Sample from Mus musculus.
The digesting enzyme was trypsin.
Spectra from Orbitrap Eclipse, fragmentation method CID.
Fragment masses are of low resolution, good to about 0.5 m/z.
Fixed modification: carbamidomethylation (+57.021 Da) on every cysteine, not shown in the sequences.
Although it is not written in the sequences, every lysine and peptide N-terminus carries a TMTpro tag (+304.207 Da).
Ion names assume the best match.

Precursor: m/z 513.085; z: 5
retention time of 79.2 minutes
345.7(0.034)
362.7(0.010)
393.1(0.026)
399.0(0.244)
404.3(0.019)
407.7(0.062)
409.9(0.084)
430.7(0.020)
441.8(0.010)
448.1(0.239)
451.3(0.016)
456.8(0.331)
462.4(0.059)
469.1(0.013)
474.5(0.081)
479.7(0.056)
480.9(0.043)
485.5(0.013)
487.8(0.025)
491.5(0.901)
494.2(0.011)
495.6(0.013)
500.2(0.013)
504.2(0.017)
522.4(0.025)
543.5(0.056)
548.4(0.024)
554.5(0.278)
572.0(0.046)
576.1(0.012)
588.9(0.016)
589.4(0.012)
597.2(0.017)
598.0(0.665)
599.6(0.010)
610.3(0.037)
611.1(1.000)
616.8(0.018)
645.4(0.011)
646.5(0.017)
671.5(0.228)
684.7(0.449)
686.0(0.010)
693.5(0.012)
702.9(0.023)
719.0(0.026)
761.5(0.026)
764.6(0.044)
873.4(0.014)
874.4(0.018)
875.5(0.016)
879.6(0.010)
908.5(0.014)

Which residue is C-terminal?
Lysine, symbol K.

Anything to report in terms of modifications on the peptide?
No, there is none to report.

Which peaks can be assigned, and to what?
548.4  y2 +PK
409.9  y4++ +NR
474.5  y5++ +E
598.0  y7++ +CS
671.5  y8++ +F
448.1  y8+++
554.5  b7++
611.1  b8++ +L
684.7  b9++ +F
764.6  b10++ +C
719.0  y9-H2O++

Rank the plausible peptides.
RPPSAFFLFCSENRPK
Chance of being right: 99%

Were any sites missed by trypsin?
None present.

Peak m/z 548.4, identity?
The annotation at m/z 548.4 is y2, which stands for the last 2 residues (PK), charge 1+.

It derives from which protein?
High mobility group protein B2 (Hmgb2, P30681), residues 97 to 112.

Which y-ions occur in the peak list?
y2, y4, y5, y7 and y8.